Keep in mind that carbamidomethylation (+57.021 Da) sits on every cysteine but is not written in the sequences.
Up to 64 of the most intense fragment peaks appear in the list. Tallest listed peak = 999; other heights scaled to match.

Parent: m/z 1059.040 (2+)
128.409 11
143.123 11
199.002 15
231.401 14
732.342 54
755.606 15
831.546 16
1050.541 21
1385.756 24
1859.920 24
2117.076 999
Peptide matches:
* TRPVGAIESFVLDNSQNNR | 0.60
Observed mass: 2116.065 Da
Labelled peaks: 2117.076 -> p | 732.342 -> y6 | 1859.920 -> y17 | 1385.756 -> b13 | 1050.541 -> p-NH3^2

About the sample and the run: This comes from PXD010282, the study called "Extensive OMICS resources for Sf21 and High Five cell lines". Organisms in this study: Spodoptera frugiperda and Trichoplusia ni. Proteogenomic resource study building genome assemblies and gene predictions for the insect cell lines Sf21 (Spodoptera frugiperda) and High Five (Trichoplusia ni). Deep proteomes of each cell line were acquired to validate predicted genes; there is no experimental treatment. Experimental condition: strain: High Five; material: cells; extract: tryptic peptides, high pH reversed-phase prefractionated; method: MaxQuant Andromeda peak list, HCD FTMS. Digestion of the proteins employed trypsin. Fragment peaks have been charge-reduced to 1+ wherever their charge could be determined.